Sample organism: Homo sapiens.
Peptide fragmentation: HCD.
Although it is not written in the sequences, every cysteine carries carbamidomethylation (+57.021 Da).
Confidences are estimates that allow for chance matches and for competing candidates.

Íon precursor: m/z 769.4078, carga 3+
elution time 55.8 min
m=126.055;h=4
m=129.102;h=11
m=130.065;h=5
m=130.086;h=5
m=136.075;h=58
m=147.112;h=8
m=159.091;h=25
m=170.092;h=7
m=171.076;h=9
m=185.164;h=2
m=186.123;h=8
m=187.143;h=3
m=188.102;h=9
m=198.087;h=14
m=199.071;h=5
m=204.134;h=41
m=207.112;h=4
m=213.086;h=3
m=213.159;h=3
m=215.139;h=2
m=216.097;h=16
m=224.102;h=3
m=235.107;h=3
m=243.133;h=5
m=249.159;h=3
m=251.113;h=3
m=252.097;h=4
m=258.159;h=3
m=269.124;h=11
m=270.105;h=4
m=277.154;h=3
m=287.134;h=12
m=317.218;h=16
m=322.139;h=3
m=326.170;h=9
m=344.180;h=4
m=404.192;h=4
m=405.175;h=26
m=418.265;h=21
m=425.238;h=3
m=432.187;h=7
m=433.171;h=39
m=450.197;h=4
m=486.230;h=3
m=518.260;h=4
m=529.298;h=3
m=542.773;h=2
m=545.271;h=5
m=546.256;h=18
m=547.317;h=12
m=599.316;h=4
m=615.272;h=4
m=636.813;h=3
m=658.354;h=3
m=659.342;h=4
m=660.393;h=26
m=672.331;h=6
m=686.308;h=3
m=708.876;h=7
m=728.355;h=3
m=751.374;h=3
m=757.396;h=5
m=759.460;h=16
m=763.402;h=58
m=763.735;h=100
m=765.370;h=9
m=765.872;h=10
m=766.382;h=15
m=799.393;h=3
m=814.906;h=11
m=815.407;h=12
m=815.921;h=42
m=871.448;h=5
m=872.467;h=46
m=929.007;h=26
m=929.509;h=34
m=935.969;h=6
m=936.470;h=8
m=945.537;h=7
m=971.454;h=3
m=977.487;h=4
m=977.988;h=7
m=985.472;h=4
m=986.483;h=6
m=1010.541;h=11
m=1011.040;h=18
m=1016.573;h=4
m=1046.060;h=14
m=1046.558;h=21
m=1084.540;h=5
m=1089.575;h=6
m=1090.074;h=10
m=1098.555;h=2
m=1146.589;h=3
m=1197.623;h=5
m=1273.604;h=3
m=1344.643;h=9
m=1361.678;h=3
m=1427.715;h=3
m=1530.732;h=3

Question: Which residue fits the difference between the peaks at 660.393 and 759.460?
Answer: Gap 99.067: valine (V), residue mass 99.068.

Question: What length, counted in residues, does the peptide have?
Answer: It has 20 residues.

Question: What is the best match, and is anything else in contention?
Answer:
1. QSAYLIVDRDEAWVLETIGK: 99%

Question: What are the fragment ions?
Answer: 147.11 (y1 +K), 204.13 (y2 +G), 317.22 (y3 +I), 418.27 (y4 +T), 660.39 (y6 +LE), 759.46 (y7 +V), 945.54 (y8 +W), 1016.57 (y9 +A), 708.88 (y12 2+ +RDE), 766.38 (y13 2+ +D), 815.92 (y14 2+ +V), 872.47 (y15 2+ +I), 929.01 (y16 2+ +L), 1010.54 (y17 2+ +Y), 1046.06 (y18 2+ +A), 1089.58 (y19 2+ +S), 216.10 (b2 +QS), 287.13 (b3 +A), 450.20 (b4 +Y), 1046.56 (b9), 1361.68 (b12 +DEA), 129.10 (y1-H2O), 130.09 (y1-NH3), 186.12 (y2-H2O), 529.30 (y5-H2O), 198.09 (b2-H2O), 199.07 (b2-NH3), 269.12 (b3-H2O), 270.11 (b3-NH3), 432.19 (b4-H2O), 433.17 (b4-NH3), 545.27 (b5-H2O), 546.26 (b5-NH3), 658.35 (b6-H2O), 659.34 (b6-NH3), 1273.60 (b11-NH3), 636.81 (b11-H2O 2+), 1344.64 (b12-NH3), 672.33 (b12-H2O 2+), 1530.73 (b13-NH3), 765.37 (b13-H2O 2+), 765.87 (b13-NH3 2+), 814.91 (b14-H2O 2+), 871.45 (b15-H2O 2+), 935.97 (b16-H2O 2+), 936.47 (b16-NH3 2+), 986.48 (b17-H2O 2+), 188.10 (a2), 763.40 (precursor-H2O 3+), 763.74 (precursor-NH3 3+), 185.16 (int IV-CO), 187.14 (int TI-CO), 207.11 (int AY-CO), 213.16 (int IV), 215.14 (int TI), 235.11 (int AY), 243.13 (int LE), 249.16 (int YL-CO), 277.15 (int YL), 322.14 (int SAY), 326.17 (int LET-H2O), 344.18 (int LET), 486.23 (int VDRD), 136.08 (imm. Y), 159.09 (imm. W), 815.41 (b14-H2O 2+ 13C), 929.51 (y16 2+ 13C), 1011.04 (y17 2+ 13C), 1090.07 (y19 2+ 13C)

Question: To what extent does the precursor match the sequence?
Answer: A theoretical m/z of 769.4057 puts the error at +2.7 ppm.